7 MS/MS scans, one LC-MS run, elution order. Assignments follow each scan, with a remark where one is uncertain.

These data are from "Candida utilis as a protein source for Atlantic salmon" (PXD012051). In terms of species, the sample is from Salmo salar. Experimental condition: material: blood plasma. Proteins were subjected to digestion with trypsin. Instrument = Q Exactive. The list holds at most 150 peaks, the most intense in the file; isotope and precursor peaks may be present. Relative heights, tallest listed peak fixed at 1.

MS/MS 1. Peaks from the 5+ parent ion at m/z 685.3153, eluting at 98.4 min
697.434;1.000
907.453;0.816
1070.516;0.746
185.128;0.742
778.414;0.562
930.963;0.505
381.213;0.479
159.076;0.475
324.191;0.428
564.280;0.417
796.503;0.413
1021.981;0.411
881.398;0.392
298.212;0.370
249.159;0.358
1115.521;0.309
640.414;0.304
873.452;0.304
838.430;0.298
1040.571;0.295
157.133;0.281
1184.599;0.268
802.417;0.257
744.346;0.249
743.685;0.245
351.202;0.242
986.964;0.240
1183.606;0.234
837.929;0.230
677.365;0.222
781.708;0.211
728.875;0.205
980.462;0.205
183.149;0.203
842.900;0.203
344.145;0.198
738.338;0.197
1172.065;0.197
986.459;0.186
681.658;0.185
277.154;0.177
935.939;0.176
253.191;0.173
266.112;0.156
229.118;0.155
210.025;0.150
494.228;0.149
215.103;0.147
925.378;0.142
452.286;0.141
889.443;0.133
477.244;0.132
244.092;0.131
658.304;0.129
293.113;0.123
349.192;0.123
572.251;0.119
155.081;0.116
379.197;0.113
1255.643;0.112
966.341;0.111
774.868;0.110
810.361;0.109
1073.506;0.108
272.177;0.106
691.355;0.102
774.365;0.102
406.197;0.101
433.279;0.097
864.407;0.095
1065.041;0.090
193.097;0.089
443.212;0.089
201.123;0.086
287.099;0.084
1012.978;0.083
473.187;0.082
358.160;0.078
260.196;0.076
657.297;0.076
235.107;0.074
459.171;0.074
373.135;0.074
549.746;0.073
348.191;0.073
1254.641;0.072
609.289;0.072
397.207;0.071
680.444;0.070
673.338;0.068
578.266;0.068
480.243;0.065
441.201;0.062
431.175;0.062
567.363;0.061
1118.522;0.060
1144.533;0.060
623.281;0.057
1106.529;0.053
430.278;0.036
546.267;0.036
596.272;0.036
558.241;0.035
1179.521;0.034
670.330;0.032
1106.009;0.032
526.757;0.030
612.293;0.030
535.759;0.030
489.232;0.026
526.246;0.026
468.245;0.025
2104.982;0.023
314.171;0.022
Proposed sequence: DAGESGYDNGIIWATWHSRWYSMKETTMK isolated at M+2
Conf.: 0.85
Mods: none
Explained intensity: 15%
Neutral mass: 3421.540 Da (M+2 peak)
Fragment ions:
a2 159.076
b3 244.092
b4 373.135
y3 379.197
y4 480.243
y5 609.289
y16^3+ 681.658
y17^3+ 743.685
y12^2+ 774.365
y12^2+ M+1 774.868
y13^2+ 842.900
y14^2+ 935.939
b10 966.341
y15^2+ 986.459
y15^2+ M+1 986.964
y16-H2O^2+ 1012.978
y16^2+ 1021.981
y17-H2O^2+ 1106.009
y9 1118.522

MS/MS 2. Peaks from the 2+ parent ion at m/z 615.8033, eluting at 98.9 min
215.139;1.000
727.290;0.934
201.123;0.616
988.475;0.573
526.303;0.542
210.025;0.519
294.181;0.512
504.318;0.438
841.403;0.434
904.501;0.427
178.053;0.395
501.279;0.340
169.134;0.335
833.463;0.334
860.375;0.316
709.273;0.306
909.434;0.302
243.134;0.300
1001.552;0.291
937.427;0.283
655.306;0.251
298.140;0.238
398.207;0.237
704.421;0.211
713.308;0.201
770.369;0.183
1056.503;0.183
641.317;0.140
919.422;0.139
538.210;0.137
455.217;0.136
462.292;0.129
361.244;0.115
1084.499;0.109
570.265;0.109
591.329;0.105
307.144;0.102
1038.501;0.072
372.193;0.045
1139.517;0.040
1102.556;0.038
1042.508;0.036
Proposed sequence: ELFAEDPLFK plus a sodium ion in place of a proton (+21.982 Da), site not determined
Conf.: 0.90
From protein: Fetuin B (fetub, A0A1S3KK24)
Residues: 503-512
Protein's organism: Salmo salar
Neutral mass: 1229.592 Da
Fragment ions:
a2 215.139
b2 243.134
y2 294.181
b3-H2O 372.193
y4 504.318
b6 727.290
y6 770.369
y7 841.403
a8 909.434
b8-H2O 919.422
b8 937.427
y8 988.475
a9 1056.503
b9 1084.499

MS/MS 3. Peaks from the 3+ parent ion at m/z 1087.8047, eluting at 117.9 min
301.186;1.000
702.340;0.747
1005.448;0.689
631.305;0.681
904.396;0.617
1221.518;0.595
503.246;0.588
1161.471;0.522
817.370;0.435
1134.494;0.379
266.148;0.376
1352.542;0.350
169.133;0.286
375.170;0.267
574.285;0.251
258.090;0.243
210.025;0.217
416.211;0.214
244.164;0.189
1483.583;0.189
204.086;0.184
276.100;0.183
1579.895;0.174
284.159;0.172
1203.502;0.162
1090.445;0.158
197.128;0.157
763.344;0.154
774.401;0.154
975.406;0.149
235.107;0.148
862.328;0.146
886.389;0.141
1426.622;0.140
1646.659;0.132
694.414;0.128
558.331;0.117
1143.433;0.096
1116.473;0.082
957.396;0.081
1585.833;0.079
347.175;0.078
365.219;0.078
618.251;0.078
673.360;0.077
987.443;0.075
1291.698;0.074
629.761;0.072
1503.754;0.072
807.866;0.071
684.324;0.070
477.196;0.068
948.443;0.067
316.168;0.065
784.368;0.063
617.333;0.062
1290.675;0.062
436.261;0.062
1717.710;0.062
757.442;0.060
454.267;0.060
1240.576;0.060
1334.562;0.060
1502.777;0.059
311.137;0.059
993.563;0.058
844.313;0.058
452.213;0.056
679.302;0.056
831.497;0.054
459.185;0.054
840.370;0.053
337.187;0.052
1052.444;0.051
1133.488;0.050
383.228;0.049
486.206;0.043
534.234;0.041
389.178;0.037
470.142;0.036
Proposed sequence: GSMVQDDEIDAPVSVAYMMSETSDAGASDGPK isolated at M+1
Conf.: 0.99
Mods: none
Explained intensity: 76%
From protein: Alpha-2-macroglobulin (LOC106580937, A0ABM3DLD8)
Residues: 725-756
Protein's organism: Salmo salar
Neutral mass: 3260.392 Da (M+1 peak)
Fragment ions:
internal PV-CO 169.133
internal PV 197.128
internal AY 235.107
y2 244.164
b3-H2O 258.090
b3 276.100
y3-NH3 284.159
y3 301.186
a4 347.175
b4 375.170
internal PVSV 383.228
y4 416.211
internal PVSVA 454.267
b5-NH3 486.206
y5 503.246
y6 574.285
b6 618.251
y7 631.305
y8-H2O 684.324
y8 702.340
y9 817.370
b8-H2O 844.313
b8 862.328
y10-H2O 886.389
y10 904.396
b9-H2O 957.396
b9 975.406
y11-H2O 987.443
y11 1005.448
b10 1090.445
y12-H2O 1116.473
y12 1134.494
b11 1161.471
y13-H2O 1203.502
y13 1221.518
y14-H2O 1334.562
y14 1352.542
b14-H2O 1426.622
y15 1483.583
y16 1646.659
y17 1717.710

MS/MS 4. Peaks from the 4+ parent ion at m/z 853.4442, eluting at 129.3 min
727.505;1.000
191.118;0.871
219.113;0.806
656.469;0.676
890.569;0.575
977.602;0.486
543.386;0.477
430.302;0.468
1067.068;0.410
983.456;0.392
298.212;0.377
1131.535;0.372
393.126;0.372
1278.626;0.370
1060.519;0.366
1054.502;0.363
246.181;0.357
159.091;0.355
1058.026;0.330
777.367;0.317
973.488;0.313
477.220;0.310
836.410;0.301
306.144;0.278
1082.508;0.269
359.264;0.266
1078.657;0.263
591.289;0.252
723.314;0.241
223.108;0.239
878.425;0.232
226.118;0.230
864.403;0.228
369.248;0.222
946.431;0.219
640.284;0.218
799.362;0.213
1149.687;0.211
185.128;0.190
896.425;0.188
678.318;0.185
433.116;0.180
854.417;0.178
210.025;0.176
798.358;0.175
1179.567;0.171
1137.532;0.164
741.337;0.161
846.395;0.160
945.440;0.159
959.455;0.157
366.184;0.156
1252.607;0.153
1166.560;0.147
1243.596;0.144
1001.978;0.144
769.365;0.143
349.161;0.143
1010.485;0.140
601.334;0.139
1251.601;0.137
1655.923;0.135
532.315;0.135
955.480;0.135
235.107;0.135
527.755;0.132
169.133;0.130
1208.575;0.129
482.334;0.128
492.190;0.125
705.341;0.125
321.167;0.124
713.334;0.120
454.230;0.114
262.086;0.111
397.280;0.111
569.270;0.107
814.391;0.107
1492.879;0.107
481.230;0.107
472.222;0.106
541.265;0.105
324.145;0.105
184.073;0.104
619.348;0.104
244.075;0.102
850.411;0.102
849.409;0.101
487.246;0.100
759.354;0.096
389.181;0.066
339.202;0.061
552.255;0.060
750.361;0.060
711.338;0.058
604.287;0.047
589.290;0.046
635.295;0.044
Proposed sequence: FASPQLDHWPVPGGHQYTLEATSYALLALVK isolated at M+1
Conf.: 0.55
Also possible: FASPQLDHWPVPGGHQ[Deamidated]YTLEATSYALLALVK, 0.25
The 1 Da shift has two readings: isotope or deamidation.
Neutral mass: 3409.748 Da (M+1 peak)
Fragment ions (top candidate):
immonium W 159.091
internal AL 185.128
a2 191.118
b2 219.113
internal PQ 226.118
internal YA 235.107
y2 246.181
internal ALL 298.212
b3 306.144
internal HW 324.145
internal PQL 339.202
internal PGGH 349.161
y3 359.264
internal ALLA 369.248
internal LALV 397.280
y4 430.302
internal PQLD 454.230
internal PGGHQ 477.220
y5 543.386
internal LDHW 552.255
internal PQLDH 591.289
internal PGGHQY 640.284
y6 656.469
y7 727.505
internal PQLDHW 777.367
y8 890.569
b8 896.425
b17^2+ 959.455
y9 977.602
a9 1054.502
y10 1078.657
b9 1082.508
y11 1149.687
b21^2+ 1166.560
b10 1179.567
b22-NH3^2+ 1208.575
b23-H2O^2+ 1251.601
b11 1278.626
y15 1655.923

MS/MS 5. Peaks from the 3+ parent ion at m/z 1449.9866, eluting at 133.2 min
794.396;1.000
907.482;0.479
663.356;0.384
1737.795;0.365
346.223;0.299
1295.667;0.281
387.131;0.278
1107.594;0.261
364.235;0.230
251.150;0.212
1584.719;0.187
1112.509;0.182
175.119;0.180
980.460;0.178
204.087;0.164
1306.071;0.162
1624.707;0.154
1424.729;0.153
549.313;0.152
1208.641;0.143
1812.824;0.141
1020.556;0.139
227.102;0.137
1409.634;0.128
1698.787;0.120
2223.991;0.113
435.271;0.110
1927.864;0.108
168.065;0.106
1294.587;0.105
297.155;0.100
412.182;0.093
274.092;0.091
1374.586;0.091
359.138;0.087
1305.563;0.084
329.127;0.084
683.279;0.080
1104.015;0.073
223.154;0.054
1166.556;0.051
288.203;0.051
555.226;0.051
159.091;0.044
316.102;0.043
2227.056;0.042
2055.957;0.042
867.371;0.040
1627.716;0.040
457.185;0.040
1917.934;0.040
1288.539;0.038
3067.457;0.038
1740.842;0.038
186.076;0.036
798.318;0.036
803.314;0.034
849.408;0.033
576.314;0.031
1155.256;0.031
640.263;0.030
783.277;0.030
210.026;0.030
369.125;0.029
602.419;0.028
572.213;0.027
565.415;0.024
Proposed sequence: HLIPDSWMWQDTNLPEC[Carbamidomethyl]PAQDNNC[Carbamidomethyl]ESTSLIMNNFLR isolated at M+1
Conf.: 0.99
Mods: carbamidomethylation on C17 and carbamidomethylation on C24
Explained intensity: 87%
From protein: Complement C3 (LOC106605128, A0ABM3ETF7)
Residues: 766-801
Protein's organism: Salmo salar
Neutral mass: 4346.938 Da (M+1 peak)
Fragment ions:
immonium W 159.091
y1 175.119
a2 223.154
internal PE 227.102
b2 251.150
y2 288.203
internal PAQ 297.155
internal C[Carbamidomethyl]PA 329.127
b3-H2O 346.223
b3 364.235
internal PEC[Carbamidomethyl] 387.131
internal PAQD 412.182
y3 435.271
internal C[Carbamidomethyl]PAQ 457.185
y4 549.313
internal PEC[Carbamidomethyl]PA 555.226
b5 576.314
internal PAQDNN 640.263
b6 663.356
internal PEC[Carbamidomethyl]PAQ 683.279
y6 794.396
internal PDSWMW 803.314
b7 849.408
y7 907.482
b8 980.460
y8 1020.556
y19-NH3^2+ 1104.015
y9 1107.594
y19^2+ 1112.509
b9 1166.556
y10 1208.641
b10 1294.587
y11 1295.667
y22^2+ 1305.563
y22^2+ M+1 1306.071
b11 1409.634
y12 1424.729
y13 1584.719
b13 1624.707
y14 1698.787
b14 1737.795
y15 1812.824
y16 1927.864
y17 2055.957
y19 2223.991

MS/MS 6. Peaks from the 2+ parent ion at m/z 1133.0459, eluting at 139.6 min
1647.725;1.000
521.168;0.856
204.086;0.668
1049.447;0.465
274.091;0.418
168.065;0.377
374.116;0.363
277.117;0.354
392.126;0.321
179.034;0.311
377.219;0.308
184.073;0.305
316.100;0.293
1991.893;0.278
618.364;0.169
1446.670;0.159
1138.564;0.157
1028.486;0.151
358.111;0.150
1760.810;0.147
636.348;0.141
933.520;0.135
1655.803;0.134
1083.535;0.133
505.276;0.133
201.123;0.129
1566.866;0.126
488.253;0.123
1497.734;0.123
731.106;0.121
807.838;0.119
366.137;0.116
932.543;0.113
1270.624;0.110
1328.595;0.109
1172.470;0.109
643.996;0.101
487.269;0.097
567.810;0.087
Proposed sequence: C[Pyro-carbamidomethyl]TFEVWSRPWLSDIQMVK
Conf.: 0.40
Neutral mass: 2264.077 Da
Fragment ions:
internal LS 201.123
internal FE 277.117
b3-H2O 374.116
y3 377.219
b3 392.126
y4-H2O 487.269
y4-NH3 488.253
y4 505.276
b4 521.168
y5 618.364
y8 933.520
b8 1049.447
b13 1647.725
b14 1760.810

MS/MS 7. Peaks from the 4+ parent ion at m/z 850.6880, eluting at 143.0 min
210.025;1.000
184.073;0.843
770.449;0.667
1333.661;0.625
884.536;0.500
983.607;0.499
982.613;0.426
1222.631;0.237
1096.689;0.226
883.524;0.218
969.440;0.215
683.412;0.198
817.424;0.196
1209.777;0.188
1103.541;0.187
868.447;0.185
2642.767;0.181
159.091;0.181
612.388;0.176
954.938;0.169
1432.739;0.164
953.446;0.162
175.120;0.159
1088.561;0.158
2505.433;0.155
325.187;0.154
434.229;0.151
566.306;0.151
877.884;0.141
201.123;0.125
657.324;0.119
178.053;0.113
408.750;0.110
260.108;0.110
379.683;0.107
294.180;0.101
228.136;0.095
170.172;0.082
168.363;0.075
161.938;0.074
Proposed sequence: KHGGVIM[Oxidation]GAIGNAVGLMDDLVGGMSALSDLHAFK isolated at M+2
Conf.: 0.55
Neutral mass: 3398.723 Da (M+2 peak)
Fragment ions:
y2 294.180
b9^2+ 434.229
y7 817.424
y10 1088.561
b13 1222.631
y13 1333.661
y14 1432.739